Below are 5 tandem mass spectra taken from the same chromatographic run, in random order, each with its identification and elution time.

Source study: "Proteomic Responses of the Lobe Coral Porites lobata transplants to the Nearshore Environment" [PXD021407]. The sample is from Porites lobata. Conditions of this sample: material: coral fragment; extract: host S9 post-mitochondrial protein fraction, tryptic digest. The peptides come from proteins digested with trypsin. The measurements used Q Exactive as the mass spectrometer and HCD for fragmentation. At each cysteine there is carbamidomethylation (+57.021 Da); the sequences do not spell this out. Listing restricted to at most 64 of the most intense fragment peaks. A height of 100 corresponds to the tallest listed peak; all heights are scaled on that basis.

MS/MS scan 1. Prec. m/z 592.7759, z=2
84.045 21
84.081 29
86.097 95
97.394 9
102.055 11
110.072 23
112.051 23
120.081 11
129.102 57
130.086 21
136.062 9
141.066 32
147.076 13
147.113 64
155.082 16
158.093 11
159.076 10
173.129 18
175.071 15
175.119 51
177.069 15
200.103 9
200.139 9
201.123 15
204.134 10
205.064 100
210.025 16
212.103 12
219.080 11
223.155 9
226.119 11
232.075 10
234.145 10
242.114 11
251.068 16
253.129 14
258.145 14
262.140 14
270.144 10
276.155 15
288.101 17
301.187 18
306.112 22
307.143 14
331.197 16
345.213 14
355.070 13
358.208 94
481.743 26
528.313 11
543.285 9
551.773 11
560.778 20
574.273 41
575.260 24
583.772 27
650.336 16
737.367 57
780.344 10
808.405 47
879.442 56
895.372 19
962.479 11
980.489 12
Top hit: M(ox)GTAASSSSLEK [confident]
Peak labels: 147.113 is y1+, 276.155 is y2+, 650.336 is y6+, 737.367 is y7+, 808.405 is y8+, 879.442 is y9+, 980.489 is y10+, 205.064 is b2+, 306.112 is b3+, 129.102 is y1-H2O+, 130.086 is y1-NH3+, 258.145 is y2-H2O+, 962.479 is y10-H2O+, 481.743 is y10-H2O++, 141.066 is b2-CH4SO+, 242.114 is b3-CH4SO+, 288.101 is b3-H2O+, 177.069 is a2+, 560.778 is precursor-CH4SO++, 583.772 is precursor-H2O++, 147.076 is SS-CO internal, 159.076 is GT internal, 173.129 is SL-CO internal, 175.071 is SS internal, 201.123 is SL internal, 84.045 is imm. E-H2O, 84.081 is imm. K-NH3, 86.097 is imm. L/I, 102.055 is imm. E
Eluted at 19.7 min

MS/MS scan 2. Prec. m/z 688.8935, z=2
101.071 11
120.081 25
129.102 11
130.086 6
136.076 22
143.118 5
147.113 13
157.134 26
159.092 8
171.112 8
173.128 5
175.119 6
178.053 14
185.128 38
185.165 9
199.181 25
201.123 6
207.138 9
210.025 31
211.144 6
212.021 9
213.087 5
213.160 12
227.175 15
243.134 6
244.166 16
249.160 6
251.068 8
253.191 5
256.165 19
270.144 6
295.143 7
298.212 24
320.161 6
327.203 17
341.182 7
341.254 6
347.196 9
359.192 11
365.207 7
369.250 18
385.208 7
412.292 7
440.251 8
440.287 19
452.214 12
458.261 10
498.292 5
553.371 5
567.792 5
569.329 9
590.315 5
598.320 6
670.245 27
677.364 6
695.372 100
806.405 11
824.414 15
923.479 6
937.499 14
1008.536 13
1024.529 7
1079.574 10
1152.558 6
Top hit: AILAALEPPEQPK [confident]
Peak labels: 147.113 is y1+, 244.166 is y2+, 598.320 is y5+, 695.372 is y6+, 824.414 is y7+, 937.499 is y8+, 1008.536 is y9+, 1079.574 is y10+, 185.128 is b2+, 298.212 is b3+, 369.250 is b4+, 440.287 is b5+, 553.371 is b6+, 129.102 is y1-H2O+, 130.086 is y1-NH3+, 677.364 is y6-H2O+, 806.405 is y7-H2O+, 157.134 is a2+, 341.254 is a4+, 412.292 is a5+, 199.181 is IL-CO internal, 227.175 is IL internal, 243.134 is LE internal, 256.165 is LAA internal, 385.208 is AALE internal, 452.214 is PPEQ internal, 101.071 is imm. Q
Eluted at 58.2 min

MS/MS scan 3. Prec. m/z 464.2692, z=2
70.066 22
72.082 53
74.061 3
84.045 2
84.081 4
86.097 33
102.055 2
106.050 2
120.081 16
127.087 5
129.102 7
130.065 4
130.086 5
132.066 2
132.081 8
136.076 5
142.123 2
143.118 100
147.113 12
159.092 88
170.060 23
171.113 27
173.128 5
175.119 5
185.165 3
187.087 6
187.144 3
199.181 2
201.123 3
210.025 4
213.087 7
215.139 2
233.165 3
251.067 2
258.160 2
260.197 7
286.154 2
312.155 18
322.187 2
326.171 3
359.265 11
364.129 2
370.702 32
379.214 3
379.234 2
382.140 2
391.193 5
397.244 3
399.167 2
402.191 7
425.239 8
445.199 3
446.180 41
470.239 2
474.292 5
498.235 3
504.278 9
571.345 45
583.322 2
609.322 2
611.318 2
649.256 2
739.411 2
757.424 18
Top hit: AVWPDVLK [confident]
Peak labels: 147.113 is y1+, 260.197 is y2+, 359.265 is y3+, 474.292 is y4+, 571.345 is y5+, 757.424 is y6+, 379.214 is y6++, 171.113 is b2+, 129.102 is y1-H2O+, 130.086 is y1-NH3+, 739.411 is y6-H2O+, 370.702 is y6-NH3++, 143.118 is a2+, 213.087 is PD internal, 258.160 is VW-CO internal, 286.154 is VW internal, 312.155 is PDV internal, 399.167 is WPD internal, 425.239 is PDVL internal, 498.235 is VWPD internal, 70.066 is imm. P, 72.082 is imm. V, 84.081 is imm. K-NH3, 86.097 is imm. L/I, 159.092 is imm. W
Eluted at 62.4 min

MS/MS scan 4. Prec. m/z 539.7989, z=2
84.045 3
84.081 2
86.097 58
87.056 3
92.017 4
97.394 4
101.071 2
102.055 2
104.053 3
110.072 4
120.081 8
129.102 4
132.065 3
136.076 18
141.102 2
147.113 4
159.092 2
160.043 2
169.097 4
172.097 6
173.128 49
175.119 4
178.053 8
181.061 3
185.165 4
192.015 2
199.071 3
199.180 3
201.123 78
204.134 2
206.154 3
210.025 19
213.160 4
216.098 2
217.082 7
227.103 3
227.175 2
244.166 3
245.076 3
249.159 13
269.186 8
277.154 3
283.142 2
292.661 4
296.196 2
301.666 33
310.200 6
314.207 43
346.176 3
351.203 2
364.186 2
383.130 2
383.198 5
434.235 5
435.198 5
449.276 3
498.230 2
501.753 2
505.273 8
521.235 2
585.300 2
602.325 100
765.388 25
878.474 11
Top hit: SLLYPATTGR [confident]
Peak labels: 175.119 is y1+, 434.235 is y4+, 505.273 is y5+, 602.325 is y6+, 301.666 is y6++, 765.388 is y7+, 383.198 is y7++, 878.474 is y8+, 201.123 is b2+, 314.207 is b3+, 585.300 is y6-NH3+, 292.661 is y6-H2O++, 296.196 is b3-H2O+, 173.128 is a2+, 141.102 is PA-CO internal, 169.097 is PA internal, 199.180 is LL-CO internal, 227.175 is LL internal, 249.159 is LY-CO internal, 277.154 is LY internal, 86.097 is imm. L/I, 136.076 is imm. Y
Eluted at 45.3 min

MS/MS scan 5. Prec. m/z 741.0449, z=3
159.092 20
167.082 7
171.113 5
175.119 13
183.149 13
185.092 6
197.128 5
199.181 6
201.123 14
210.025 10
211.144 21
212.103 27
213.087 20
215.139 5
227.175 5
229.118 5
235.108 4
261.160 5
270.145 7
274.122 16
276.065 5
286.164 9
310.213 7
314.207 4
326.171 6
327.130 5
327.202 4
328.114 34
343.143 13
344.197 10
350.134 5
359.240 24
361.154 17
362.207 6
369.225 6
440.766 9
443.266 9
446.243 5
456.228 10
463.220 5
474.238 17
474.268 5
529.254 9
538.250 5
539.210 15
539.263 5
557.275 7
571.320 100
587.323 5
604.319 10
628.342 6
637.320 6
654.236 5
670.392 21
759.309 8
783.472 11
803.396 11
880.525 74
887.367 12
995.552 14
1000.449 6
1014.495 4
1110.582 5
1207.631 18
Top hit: ICSLLTDPNPDDPLVPDIAR [confident]
Peak labels: 175.119 is y1+, 359.240 is y3+, 474.268 is y4+, 571.320 is y5+, 286.164 is y5++, 670.392 is y6+, 783.472 is y7+, 880.525 is y8+, 440.766 is y8++, 995.552 is y9+, 1110.582 is y10+, 1207.631 is y11+, 604.319 is y11++, 274.122 is b2+, 361.154 is b3+, 474.238 is b4+, 587.323 is b5+, 803.396 is b7+, 1014.495 is b9+, 343.143 is b3-H2O+, 456.228 is b4-H2O+, 446.243 is a4+, 183.149 is PL-CO internal, 185.092 is DP-CO internal, 197.128 is VP internal, 199.181 is LL-CO internal, 201.123 is SL internal, 211.144 is PL internal, 212.103 is PN internal, 213.087 is DP internal, 215.139 is LT internal, 227.175 is LL internal, 229.118 is DI internal, 310.213 is PLV internal, 314.207 is SLL internal, 326.171 is DPL internal, 327.130 is DPN internal, 328.114 is PDD internal, 538.250 is PDDPL internal, 539.210 is PNPDD internal, 637.320 is PDDPLV internal
Eluted at 75.0 min